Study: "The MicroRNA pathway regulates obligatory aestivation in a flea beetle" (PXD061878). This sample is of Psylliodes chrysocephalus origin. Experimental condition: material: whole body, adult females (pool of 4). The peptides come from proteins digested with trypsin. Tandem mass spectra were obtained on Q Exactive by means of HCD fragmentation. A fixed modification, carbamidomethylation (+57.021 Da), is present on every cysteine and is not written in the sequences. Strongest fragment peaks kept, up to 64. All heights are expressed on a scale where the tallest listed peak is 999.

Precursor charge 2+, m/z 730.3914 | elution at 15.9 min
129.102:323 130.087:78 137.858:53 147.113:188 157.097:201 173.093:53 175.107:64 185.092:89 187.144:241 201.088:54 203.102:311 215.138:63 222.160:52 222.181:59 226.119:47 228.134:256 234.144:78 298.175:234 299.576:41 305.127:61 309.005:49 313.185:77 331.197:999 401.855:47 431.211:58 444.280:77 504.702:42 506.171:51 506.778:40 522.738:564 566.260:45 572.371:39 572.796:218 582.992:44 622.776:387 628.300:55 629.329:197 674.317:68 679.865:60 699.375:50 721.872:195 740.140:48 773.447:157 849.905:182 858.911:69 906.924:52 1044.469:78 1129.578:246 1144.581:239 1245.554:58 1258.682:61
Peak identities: 331.197 is y3 | 129.102 is y1-H2O | 203.102 is b2 | 1129.578 is b10 | 187.144 is internal TI-CO | 1144.581 is y10 | 298.175 is b3-H2O | 572.796 is y10^2 | 721.872 is p-NH3^2 | 147.113 is y1 | 773.447 is y7 | 185.092 is b2-H2O | 130.087 is y1-NH3 | 234.144 is y2 | 444.280 is y4 | 313.185 is y3-H2O | 175.107 is a2 | 215.138 is internal TI | 679.865 is y12^2 | 431.211 is b4 | 506.778 is y9-NH3^2 | 572.371 is y5
Assignment: TTIDQQSNKLPSK
ID confidence: confident
Modifications: none
Elemental formula: C61H106N18O23
Error: +0.3 ppm
Bonds covered: 10 of 12
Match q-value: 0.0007
Protein match: Uncharacterized protein (PSYICH_LOCUS2365, A0A9P0CK82)
Species: Psylliodes chrysocephalus
Stretches of unproven order: S7-N8